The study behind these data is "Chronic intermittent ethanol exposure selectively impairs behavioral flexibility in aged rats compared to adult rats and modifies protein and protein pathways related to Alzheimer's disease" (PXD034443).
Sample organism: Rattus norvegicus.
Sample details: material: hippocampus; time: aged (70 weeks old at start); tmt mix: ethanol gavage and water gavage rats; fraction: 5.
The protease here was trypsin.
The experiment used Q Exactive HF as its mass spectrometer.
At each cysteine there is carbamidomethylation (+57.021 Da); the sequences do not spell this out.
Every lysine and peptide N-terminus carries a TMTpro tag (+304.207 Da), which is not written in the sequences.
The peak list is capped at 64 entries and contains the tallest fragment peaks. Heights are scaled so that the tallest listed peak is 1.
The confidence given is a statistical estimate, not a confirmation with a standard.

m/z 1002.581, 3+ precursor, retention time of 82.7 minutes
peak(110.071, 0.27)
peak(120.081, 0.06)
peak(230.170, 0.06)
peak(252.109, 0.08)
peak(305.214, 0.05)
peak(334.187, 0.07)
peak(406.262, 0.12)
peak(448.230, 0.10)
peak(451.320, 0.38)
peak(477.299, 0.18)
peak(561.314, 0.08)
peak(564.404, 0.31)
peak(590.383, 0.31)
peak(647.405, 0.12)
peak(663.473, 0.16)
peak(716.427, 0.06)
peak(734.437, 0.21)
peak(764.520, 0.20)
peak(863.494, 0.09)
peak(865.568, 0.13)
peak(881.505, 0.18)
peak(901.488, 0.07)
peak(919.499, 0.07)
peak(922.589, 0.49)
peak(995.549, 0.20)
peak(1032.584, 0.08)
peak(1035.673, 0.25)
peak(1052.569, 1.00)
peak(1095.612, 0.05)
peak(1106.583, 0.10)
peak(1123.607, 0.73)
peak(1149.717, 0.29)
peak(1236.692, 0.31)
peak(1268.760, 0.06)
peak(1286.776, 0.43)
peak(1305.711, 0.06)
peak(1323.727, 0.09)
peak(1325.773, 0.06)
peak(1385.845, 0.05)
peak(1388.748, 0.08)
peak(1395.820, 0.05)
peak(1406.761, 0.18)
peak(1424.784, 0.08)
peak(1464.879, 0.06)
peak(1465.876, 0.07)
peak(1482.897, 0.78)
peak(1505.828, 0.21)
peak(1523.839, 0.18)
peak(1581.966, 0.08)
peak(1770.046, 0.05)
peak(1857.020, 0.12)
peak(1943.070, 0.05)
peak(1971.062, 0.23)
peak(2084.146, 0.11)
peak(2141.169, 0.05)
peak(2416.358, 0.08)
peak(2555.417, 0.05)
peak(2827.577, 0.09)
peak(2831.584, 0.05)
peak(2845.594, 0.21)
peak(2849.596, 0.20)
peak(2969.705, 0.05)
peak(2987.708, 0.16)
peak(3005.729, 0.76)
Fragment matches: 110.071 = imm(H); 120.081 = imm(F); 252.109 = int(HN); 305.214 = intact tag; 334.187 = int(PVH); 406.262 = b1; 448.230 = int(PVHN); 451.320 = y1; 477.299 = b2; 561.314 = int(PVHNL); 564.404 = y2; 590.383 = b3; 647.405 = b4; 663.473 = y3; 716.427 = b5-18; 734.437 = b5; 764.520 = y4; 863.494 = b6-18; 865.568 = y5; 881.505 = b6; 922.589 = y6; 995.549 = b7; 1035.673 = y7; 1052.569 = b8; 1095.612 = a9; 1106.583 = b9-17; 1123.607 = b9; 1149.717 = y8; 1236.692 = b10; 1268.760 = y9-18; 1286.776 = y9; 1305.711 = b11-18; 1323.727 = b11; 1385.845 = y10; 1406.761 = b12-18; 1464.879 = y11-18; 1465.876 = y11-17; 1482.897 = y11; 1505.828 = b13-18; 1523.839 = b13; 1581.966 = y12; 1770.046 = y14; 1857.020 = b16; 1943.070 = a17; 1971.062 = b17; 2084.146 = b18; 2141.169 = b19; 2416.358 = y21; 2555.417 = b23; 3005.729 = p
Possible peptides: {"TAIGSFNGALSTVPVHNLGTTVIK": 0.99}
Formula: C123[13C]14H227N31[15N]4O39
Monoisotopic mass: 3004.7207 Da
Matched intensity: 89%
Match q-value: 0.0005
Order not fixed by the main ion series: none